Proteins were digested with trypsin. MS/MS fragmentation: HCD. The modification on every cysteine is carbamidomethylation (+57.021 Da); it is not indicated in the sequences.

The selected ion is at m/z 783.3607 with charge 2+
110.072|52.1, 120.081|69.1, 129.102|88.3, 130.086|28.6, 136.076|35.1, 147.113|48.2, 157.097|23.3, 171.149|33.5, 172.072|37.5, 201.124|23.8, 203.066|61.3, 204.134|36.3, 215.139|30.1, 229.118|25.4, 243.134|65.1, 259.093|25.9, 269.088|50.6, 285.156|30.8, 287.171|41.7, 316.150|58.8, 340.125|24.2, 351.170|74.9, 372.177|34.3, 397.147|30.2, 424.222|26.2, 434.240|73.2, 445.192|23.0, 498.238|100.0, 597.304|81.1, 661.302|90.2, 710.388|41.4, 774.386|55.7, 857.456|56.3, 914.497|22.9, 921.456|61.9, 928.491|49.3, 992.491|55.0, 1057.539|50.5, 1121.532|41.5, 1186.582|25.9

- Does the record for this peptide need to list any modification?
  Yes. What should be reported: oxidation on M11.

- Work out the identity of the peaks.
  147.113,y1
204.134,y2
351.170,y3
498.238,y4
661.302,y5
774.386,y6
921.456,y7
992.491,y8
1121.532,y9
203.066,b2
316.150,b3
445.192,b4
129.102,y1-H2O
130.086,y1-NH3
287.171,y3-CH4SO
434.240,y4-CH4SO
597.304,y5-CH4SO
710.388,y6-CH4SO
857.456,y7-CH4SO
928.491,y8-CH4SO
1057.539,y9-CH4SO
1186.582,y10-CH4SO
201.124,internal DL-CO
215.139,internal LE-CO
229.118,internal DL
243.134,internal LE
259.093,internal EE
372.177,internal LEE
424.222,internal FLY
120.081,Imm-F
136.076,Imm-Y

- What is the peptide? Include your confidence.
    SDLEEAFLYFM[+15.9949]GK | 0.99

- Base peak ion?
  You are looking at y4 at m/z 498.238, which corresponds to the last 4 residues (FMGK), charge 1+.

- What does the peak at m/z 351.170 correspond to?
  The peak at m/z 351.170 belongs to y3, i.e. the last 3 residues (MGK), charge 1+.